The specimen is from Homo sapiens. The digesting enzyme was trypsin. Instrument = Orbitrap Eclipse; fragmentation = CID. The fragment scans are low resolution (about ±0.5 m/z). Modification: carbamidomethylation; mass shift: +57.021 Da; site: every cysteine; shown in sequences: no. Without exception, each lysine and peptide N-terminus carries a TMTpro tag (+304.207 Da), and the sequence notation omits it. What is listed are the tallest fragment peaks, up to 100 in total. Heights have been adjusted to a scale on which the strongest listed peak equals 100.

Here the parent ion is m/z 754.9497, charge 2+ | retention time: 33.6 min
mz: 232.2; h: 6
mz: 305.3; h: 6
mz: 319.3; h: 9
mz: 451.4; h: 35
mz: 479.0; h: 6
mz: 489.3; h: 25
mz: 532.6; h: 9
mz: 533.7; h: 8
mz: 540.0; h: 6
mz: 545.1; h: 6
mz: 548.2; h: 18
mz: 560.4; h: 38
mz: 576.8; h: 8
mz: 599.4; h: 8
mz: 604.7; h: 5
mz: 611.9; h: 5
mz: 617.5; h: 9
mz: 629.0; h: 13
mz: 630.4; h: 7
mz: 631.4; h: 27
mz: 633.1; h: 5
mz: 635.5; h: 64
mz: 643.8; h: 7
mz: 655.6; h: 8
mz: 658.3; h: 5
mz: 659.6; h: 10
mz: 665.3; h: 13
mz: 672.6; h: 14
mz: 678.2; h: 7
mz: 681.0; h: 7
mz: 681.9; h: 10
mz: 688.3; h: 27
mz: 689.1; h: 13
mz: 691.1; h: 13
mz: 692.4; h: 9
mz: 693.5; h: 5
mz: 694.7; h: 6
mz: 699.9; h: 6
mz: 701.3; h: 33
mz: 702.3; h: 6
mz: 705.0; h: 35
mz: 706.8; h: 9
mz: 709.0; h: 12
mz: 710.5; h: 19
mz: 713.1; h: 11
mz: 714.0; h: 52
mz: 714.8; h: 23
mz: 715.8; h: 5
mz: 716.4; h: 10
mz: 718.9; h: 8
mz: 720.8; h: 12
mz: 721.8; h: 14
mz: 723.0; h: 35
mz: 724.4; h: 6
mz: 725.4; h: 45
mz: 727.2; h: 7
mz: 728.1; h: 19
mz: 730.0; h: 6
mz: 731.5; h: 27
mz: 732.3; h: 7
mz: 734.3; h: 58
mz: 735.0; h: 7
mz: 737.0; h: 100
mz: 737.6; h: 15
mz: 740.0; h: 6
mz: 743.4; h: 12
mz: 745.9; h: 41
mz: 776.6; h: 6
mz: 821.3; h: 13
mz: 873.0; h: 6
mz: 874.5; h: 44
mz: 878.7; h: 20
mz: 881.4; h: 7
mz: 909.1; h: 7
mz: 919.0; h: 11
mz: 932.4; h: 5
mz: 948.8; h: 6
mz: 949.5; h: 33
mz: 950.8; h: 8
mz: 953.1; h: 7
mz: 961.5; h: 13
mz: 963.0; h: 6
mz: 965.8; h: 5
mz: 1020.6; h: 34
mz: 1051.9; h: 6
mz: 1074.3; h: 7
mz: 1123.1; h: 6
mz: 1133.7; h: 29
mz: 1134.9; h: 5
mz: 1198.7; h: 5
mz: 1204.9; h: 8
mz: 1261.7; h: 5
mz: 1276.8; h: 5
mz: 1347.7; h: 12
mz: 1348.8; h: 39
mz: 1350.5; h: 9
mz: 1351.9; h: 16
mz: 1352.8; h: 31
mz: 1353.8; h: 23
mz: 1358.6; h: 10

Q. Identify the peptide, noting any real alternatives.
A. ALAAGADSPK
Estimated confidence: 0.99

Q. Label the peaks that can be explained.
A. 451.4 y1 | 489.3 b2 | 560.4 b3 | 631.4 b4 | 635.5 y3 | 731.5 a6 | 745.9 precursor-H2O^2+ | 821.3 y5 | 874.5 b7 | 932.4 y7-NH3 | 949.5 y7 | 961.5 b8 | 1020.6 y8 | 1133.7 y9 | 1134.9 y9 iso1

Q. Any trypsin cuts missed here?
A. Missed cleavages: none.

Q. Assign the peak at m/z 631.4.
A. The peak at m/z 631.4 belongs to b4, i.e. the first 4 residues (ALAA), charge 1+.

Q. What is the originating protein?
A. TBC1 domain family member 10B (TBC1D10B, Q4KMP7), residues 125 to 134.

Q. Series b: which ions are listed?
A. b2, b3, b4, b7 and b8.